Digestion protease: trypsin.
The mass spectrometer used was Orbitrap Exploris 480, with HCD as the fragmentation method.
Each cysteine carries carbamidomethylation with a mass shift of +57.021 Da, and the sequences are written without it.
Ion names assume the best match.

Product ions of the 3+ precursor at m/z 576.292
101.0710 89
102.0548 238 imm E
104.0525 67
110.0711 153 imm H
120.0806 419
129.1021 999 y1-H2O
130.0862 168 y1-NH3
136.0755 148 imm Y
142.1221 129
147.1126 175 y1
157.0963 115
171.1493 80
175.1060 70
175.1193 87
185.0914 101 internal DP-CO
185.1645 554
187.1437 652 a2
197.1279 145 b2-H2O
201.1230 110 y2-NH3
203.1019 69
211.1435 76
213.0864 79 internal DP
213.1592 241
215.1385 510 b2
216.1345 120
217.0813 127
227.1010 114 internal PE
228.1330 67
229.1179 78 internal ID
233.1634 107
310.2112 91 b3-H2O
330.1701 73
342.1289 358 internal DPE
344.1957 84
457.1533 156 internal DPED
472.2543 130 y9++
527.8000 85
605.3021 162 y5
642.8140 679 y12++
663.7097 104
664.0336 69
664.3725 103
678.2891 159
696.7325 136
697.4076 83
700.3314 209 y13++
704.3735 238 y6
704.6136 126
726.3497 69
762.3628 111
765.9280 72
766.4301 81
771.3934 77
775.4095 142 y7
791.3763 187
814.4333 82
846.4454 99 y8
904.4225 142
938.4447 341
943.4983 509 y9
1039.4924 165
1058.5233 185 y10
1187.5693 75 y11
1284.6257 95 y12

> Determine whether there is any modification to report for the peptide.
No, there is none to report.

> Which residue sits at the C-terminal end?
It is lysine (K).

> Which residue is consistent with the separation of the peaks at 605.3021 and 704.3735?
Delta = 99.0714; match: valine (V) (residue mass 99.0684).

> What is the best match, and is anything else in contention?
ITIDPEDPAAVSHYAK (99%)

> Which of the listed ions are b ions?
b2.

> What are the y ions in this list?
y1, y5, y6, y7, y8, y9, y10, y11, y12 and y13.